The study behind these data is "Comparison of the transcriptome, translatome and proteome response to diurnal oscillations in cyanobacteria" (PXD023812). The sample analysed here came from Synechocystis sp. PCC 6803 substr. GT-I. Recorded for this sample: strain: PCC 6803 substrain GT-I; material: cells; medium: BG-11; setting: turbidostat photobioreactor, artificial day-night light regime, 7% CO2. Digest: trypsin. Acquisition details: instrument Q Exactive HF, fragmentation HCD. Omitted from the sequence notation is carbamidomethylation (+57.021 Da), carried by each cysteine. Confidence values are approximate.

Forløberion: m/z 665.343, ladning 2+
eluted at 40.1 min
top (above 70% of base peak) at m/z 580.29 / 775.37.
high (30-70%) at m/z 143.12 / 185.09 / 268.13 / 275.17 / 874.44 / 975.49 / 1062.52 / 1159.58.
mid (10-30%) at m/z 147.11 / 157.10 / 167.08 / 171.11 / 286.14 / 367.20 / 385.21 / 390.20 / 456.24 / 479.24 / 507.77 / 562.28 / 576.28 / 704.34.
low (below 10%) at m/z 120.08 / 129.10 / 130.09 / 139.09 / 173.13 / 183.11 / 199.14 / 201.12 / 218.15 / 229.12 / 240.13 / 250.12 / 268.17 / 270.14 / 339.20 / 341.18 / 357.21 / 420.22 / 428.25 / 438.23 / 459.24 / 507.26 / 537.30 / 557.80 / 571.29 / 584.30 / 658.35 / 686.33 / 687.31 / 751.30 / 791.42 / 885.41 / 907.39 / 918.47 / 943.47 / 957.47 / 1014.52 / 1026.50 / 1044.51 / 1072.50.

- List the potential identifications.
  GLPSTVAQWDGAK
Confidence: 99%

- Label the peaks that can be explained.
  129.10 is y1-H2O, 130.09 is y1-NH3, 143.12 is a2, 147.11 is y1, 157.10 is internal PS-CO, 167.08 is internal PS-H2O, 171.11 is b2, 185.09 is internal PS, 201.12 is y2-NH3, 218.15 is y2, 268.13 is internal PST-H2O, 268.17 is b3, 275.17 is y3, 286.14 is internal PST, 385.21 is internal PSTV, 390.20 is y4, 428.25 is a5, 438.23 is b5-H2O, 456.24 is b5, 479.24 is y9-H2O^2, 537.30 is b6-H2O, 571.29 is y11-H2O^2, 576.28 is y5, 580.29 is y11^2, 584.30 is internal PSTVAQ, 686.33 is y6-H2O, 687.31 is y6-NH3, 704.34 is y6, 775.37 is y7, 874.44 is y8, 957.47 is y9-H2O, 975.49 is y9, 1044.51 is y10-H2O, 1062.52 is y10, 1159.58 is y11